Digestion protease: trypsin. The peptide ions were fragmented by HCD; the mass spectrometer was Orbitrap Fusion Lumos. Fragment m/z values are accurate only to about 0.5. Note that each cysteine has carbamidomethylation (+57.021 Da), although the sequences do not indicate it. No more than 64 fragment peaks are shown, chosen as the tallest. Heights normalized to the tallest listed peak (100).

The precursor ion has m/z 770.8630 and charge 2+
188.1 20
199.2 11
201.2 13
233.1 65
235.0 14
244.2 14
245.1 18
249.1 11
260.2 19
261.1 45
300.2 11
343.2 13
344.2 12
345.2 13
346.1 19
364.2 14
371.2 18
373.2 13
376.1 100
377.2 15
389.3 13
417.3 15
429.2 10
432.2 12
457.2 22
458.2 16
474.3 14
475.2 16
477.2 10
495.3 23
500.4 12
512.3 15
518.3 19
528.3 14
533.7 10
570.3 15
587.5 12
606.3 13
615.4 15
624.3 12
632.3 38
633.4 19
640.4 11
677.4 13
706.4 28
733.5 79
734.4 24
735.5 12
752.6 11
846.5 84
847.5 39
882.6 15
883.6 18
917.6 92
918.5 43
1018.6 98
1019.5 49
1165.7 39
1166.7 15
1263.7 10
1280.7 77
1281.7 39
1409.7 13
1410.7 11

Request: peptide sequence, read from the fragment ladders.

The precursor's neutral mass is 1539.711 Da, given m/z 770.8630 and charge 2+.

y series, read from the C-terminus, beginning at water plus a proton (19.018):
y2 260.2: +241.2 = tentatively K/Q + L/I, order unknown
y3 389.3: +129.1 = E
y4 518.3: +129.0 = E
y5 632.3: +114.0 = N
y6 733.5: +101.2 = T
y7 846.5: +113.0 = L/I
y8 917.6: +71.1 = A
y9 1018.6: +101.0 = T
y10 1165.7: +147.1 = F
y11 1280.7: +115.0 = D
y12 1409.7: +129.0 = E
Taking the last y ion from MH+ leaves 131.0 = M

Start at 1.007 (a proton) and follow the b series from the N-terminus:
b2 261.1: +260.1 = tentatively E + M, or F + L/I, or L/I + M(+15.99), or P + Y, order unknown
b3 376.1: +115.0 = D
b5 624.3: +248.2 = tentatively F + T, or M(+15.99) + T, order unknown

The steps fix MEDFTALTNEE{241.2}, where a mass stands for residues that they leave open. L stands for leucine or isoleucine, which have the same mass.

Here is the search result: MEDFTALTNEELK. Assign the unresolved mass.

- LK: calculated 241.179, observed 241.2
Its calculated mass is 1539.713 Da, and the precursor gives 1539.711.

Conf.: 0.99
Marked peaks: 233.1: a2; 260.2: y2; 261.1: b2; 371.2: y3-H2O; 376.1: b3; 377.2: b3 isotope; 389.3: y3; 495.3: a4; 518.3: y4; 606.3: b5-H2O; 615.4: y5-NH3; 624.3: b5; 632.3: y5; 633.4: y5 isotope; 677.4: b6-H2O; 733.5: y6; 734.4: y6 isotope; 846.5: y7; 847.5: y7 isotope; 917.6: y8; 918.5: y8 isotope; 1018.6: y9; 1019.5: y9 isotope; 1165.7: y10; 1166.7: y10 isotope; 1280.7: y11; 1281.7: y11 isotope; 1409.7: y12; 1410.7: y12 isotope